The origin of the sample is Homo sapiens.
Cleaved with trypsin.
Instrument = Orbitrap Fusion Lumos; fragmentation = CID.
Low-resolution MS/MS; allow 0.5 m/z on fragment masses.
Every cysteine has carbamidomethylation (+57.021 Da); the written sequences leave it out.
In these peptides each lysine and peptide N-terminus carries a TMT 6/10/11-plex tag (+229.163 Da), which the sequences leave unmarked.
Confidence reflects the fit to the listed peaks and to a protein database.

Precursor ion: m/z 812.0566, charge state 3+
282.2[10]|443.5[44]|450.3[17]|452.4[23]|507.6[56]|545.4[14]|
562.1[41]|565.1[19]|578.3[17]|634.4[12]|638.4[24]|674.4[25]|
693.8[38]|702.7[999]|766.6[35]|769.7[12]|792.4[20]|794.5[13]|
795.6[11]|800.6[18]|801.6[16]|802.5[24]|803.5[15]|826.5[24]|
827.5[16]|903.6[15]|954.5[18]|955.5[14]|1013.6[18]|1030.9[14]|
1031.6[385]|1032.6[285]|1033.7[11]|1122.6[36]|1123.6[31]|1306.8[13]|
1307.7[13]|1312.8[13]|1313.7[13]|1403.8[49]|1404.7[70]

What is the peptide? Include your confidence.
VSEEQTQPPSPAGAGMSTAM(+15.99)GR (prob. 0.95)

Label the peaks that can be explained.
[(452.4, "b_6^2"), (545.4, "b_3"), (562.1, "y_12^2"), (638.4, "y_6"), (674.4, "b_4"), (702.7, "y_15^2"), (766.6, "y_16^2"), (802.5, "b_5"), (803.5, "b_5 iso1"), (826.5, "y_8"), (827.5, "y_8 iso1"), (903.6, "b_6"), (954.5, "y_10"), (955.5, "y_10 iso1"), (1031.6, "b_7"), (1032.6, "b_7 iso1"), (1122.6, "y_12"), (1123.6, "y_12 iso1"), (1312.8, "b_10"), (1313.7, "b_10 iso1"), (1403.8, "y_15")]

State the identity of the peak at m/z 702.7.
The peak at m/z 702.7 belongs to y_15^2, i.e. the last 15 residues (PPSPAGAGMSTAMGR), charge 2+.

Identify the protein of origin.
Gamma-interferon-inducible protein 16 (IFI16, Q16666), residues 144 to 165.